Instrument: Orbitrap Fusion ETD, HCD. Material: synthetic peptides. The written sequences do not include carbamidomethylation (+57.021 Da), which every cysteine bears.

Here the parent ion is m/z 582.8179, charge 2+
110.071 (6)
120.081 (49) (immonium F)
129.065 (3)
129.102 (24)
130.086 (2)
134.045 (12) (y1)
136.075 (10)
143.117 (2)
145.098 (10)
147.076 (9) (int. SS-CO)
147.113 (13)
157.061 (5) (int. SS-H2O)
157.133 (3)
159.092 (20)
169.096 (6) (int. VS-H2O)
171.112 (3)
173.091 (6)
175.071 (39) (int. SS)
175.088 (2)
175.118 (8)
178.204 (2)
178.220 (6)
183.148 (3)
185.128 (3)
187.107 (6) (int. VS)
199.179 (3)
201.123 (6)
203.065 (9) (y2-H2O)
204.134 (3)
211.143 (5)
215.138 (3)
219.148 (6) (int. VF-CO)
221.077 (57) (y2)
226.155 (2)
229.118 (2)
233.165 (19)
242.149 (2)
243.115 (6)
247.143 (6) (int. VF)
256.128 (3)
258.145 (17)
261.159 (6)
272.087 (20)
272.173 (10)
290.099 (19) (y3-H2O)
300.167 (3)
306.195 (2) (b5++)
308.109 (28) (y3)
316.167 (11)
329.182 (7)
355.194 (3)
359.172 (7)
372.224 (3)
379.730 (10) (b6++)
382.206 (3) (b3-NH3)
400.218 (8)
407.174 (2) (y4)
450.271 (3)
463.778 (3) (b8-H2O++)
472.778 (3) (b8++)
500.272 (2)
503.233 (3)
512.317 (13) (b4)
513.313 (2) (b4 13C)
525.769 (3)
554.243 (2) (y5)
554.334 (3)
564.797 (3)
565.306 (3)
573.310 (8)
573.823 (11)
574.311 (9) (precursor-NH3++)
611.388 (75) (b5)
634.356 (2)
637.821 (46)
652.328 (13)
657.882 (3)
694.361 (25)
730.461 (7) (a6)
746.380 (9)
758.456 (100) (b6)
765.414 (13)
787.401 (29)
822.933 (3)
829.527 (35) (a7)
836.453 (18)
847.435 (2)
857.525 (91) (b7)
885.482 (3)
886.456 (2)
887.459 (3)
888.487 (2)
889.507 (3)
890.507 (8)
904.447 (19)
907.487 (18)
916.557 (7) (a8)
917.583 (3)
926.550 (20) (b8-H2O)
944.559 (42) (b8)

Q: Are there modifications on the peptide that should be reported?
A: Nope.

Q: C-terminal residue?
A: Aspartate (D)

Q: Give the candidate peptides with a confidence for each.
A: RLEIVFVSSD
Assignment confidence: secure, 99%
Runners-up: n/a

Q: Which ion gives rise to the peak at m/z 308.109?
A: It is y3 at m/z 308.109: the last 3 residues (SSD), charge 1+.

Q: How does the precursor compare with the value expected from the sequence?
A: Expected m/z 582.8166; deviation +2.2 ppm.